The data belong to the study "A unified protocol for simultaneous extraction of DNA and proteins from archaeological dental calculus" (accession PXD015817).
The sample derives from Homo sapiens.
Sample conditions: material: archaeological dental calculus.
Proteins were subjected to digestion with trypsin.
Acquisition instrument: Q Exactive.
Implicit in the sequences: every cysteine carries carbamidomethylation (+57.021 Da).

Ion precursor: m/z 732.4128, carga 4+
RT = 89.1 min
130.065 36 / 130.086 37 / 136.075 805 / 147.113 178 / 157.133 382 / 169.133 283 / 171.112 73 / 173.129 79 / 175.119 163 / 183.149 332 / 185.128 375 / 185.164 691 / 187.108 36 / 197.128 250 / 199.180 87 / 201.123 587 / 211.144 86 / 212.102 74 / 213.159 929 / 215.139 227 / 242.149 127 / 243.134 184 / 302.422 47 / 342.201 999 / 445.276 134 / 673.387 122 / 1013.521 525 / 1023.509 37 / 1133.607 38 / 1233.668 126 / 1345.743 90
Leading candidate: VLEIPYKGKDLSMIVLLPNEIDGLQK via the M+1 peak (confidence 60%)
Neutral mass: 2925.622 Da (M+1 peak)
Annotated peaks: [(147.113, "y1"), (445.276, "y4"), (673.387, "y6"), (1013.521, "y9"), (213.159, "b2"), (342.201, "b3"), (130.086, "y1-NH3"), (185.164, "a2"), (171.112, "internal GL"), (173.129, "internal LS-CO"), (183.149, "internal IP-CO"), (201.123, "internal LS"), (211.144, "internal IP"), (212.102, "internal PN"), (215.139, "internal LE-CO"), (242.149, "internal LQ"), (243.134, "internal LE"), (136.075, "Imm-Y")]